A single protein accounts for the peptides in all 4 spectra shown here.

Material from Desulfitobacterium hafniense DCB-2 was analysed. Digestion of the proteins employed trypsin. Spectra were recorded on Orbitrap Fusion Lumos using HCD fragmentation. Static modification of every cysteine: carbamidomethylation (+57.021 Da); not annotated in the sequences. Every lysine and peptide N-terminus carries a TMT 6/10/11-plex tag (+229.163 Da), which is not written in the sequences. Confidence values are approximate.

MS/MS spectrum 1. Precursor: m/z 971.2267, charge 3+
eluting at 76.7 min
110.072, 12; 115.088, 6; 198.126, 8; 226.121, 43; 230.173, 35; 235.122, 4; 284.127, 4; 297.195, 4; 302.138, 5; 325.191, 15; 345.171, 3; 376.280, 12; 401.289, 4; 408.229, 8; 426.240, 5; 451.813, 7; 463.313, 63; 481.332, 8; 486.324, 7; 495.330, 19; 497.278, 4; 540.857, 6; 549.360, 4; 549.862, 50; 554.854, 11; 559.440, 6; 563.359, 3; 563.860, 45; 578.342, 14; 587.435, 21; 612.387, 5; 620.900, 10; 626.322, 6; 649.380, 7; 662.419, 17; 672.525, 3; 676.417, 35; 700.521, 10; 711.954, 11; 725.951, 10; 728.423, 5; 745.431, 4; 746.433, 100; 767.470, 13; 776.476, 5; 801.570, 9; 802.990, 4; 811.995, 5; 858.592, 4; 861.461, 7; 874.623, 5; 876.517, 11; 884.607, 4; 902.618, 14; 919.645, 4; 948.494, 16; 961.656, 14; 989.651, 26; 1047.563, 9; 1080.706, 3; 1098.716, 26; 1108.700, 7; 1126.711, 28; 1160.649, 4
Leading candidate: KLTTSHPQVTAELVSDPADSK - almost certain, 99%
Assigned peaks: y1 376.28, y2 463.31, y3 578.34, y4 649.38, y4^2+ 325.19, y5 746.43, y6 861.46, y7 948.49, y8 1047.56, y9 1160.65, b1 587.44, b2 700.52, b3 801.57, b3^2+ 401.29, b4 902.62, b4^2+ 451.81, b5 989.65, b5^2+ 495.33, b6 1126.71, b6^2+ 563.86, b7^2+ 612.39, b8^2+ 676.42, b9^2+ 725.95, b10^2+ 776.48, b11^2+ 812.00, b12^2+ 876.52, y5-H2O 728.42, b4-H2O 884.61, b5-H2O^2+ 486.32, b6-H2O 1108.70, b6-H2O^2+ 554.85, b10-H2O^2+ 767.47, b11-H2O^2+ 802.99, a1 559.44, a2 672.53, a4 874.62, a5 961.66, a6 1098.72, internal PQ-CO 198.13, internal PQ 226.12, internal HP 235.12, internal DPA 284.13, internal TAE 302.14, internal PQVT 426.24, internal PQVTA 497.28, internal PQVTAE 626.32, Imm-H 110.07, whole tag 230.17

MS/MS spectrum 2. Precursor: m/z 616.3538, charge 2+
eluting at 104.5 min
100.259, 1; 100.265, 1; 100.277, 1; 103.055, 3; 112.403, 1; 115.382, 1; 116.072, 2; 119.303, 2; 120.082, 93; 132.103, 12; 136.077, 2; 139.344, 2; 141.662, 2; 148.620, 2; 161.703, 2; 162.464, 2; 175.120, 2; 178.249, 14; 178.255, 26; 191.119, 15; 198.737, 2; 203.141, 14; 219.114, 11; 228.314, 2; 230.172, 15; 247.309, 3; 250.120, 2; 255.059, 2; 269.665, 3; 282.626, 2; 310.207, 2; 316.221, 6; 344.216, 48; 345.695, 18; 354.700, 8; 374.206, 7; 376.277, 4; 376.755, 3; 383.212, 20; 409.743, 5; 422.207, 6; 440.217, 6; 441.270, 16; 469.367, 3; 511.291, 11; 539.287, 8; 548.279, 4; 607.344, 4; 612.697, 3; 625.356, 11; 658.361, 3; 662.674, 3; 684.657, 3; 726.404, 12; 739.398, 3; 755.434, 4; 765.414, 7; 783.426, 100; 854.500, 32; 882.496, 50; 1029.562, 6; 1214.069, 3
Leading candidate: NPPSTGVFAL - almost certain, 99%
Assigned peaks: y1 132.10, y2 203.14, y6 607.34, b1 344.22, b2 441.27, b4 625.36, b5 726.40, b6 783.43, b7 882.50, b8 1029.56, b6-H2O 765.41, a1 316.22, a6 755.43, a7 854.50, internal FA-CO 191.12, internal FA 219.11, internal PPSTG 440.22, internal PPSTGV 539.29, Imm-F 120.08, whole tag 230.17

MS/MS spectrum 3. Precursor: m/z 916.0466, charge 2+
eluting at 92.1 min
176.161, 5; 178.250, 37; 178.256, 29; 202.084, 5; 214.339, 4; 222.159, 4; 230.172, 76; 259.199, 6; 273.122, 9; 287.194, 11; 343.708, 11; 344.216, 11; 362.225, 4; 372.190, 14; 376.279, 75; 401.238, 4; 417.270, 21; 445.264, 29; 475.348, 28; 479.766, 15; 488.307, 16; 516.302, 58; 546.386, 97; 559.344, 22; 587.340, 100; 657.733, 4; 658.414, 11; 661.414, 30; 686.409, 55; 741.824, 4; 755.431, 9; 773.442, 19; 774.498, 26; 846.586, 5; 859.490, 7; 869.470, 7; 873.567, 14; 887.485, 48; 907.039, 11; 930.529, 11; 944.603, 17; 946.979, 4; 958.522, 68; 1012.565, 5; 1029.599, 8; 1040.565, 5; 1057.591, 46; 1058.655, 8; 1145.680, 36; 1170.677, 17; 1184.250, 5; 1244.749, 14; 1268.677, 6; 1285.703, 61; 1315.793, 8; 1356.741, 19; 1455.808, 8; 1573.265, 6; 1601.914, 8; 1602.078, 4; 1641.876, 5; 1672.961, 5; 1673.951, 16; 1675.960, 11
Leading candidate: GGTAAVSNAVIDAVK - almost certain, 99%
Assigned peaks: y1 376.28, y2 475.35, y3 546.39, y4 661.41, y5 774.50, y6 873.57, y7 944.60, y8 1058.66, y9 1145.68, y10 1244.75, y11 1315.79, b1 287.19, b2 344.22, b3 445.26, b4 516.30, b5 587.34, b6 686.41, b7 773.44, b8 887.49, b9 958.52, b10 1057.59, b11 1170.68, b12 1285.70, b13 1356.74, b14 1455.81, b7-H2O 755.43, b8-H2O 869.47, b10-NH3 1040.57, b12-NH3 1268.68, a1 259.20, a3 417.27, a4 488.31, a5 559.34, a6 658.41, a8 859.49, a9 930.53, a10 1029.60, precursor-H2O^2+ 907.04, internal SN 202.08, internal SNA 273.12, internal AVSN 372.19, whole tag 230.17

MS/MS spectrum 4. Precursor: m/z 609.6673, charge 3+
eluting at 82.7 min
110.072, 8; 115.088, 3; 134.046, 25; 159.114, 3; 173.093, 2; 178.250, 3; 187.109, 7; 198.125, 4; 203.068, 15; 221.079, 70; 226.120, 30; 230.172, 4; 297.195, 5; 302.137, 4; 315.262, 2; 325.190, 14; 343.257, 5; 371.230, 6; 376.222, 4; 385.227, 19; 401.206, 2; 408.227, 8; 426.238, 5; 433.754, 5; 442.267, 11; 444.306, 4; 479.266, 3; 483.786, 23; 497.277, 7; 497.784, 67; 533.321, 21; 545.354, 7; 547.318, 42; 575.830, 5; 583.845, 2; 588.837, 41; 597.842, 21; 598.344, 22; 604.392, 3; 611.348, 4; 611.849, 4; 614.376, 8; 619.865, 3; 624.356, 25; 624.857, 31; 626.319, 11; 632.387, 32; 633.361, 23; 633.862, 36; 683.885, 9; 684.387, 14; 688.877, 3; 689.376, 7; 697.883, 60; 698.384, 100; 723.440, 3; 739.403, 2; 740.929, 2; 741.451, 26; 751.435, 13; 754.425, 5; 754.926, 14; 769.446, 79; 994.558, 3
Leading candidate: LTTSHPQVTAELVSD - almost certain, 99%
Assigned peaks: y1 134.05, y2 221.08, b1 343.26, b2 444.31, b3 545.35, b4 632.39, b5 769.45, b5^2+ 385.23, b6^2+ 433.75, b7 994.56, b7^2+ 497.78, b8^2+ 547.32, b9^2+ 597.84, b10^2+ 633.36, b11^2+ 697.88, b12^2+ 754.43, y2-H2O 203.07, y3-H2O 302.14, b4-H2O 614.38, b5-H2O 751.44, b5-H2O^2+ 376.22, b9-H2O^2+ 588.84, b10-H2O^2+ 624.36, b11-H2O^2+ 688.88, b11-NH3^2+ 689.38, a1 315.26, a4 604.39, a5 741.45, internal VS-CO 159.11, internal TA 173.09, internal VS 187.11, internal PQ-CO 198.13, internal PQ 226.12, internal PQV 325.19, internal VTAE 401.21, internal PQVT 426.24, internal PQVTA 497.28, internal PQVTAE 626.32, Imm-H 110.07, whole tag 230.17, b9^2+ isotope 598.34, b10-H2O^2+ isotope 624.86, b10^2+ isotope 633.86, b11^2+ isotope 698.38

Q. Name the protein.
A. Putative cell wall binding repeat 2-containing protein (Dhaf_4483, B8FWI6).

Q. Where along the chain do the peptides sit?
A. GGTAAVSNAVIDAVK (288-302), NPPSTGVFAL (303-312), KLTTSHPQVTAELVSDPADSK (563-583), LTTSHPQVTAELVSD (564-578).

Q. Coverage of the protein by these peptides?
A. 46 of its 1135 residues (4%).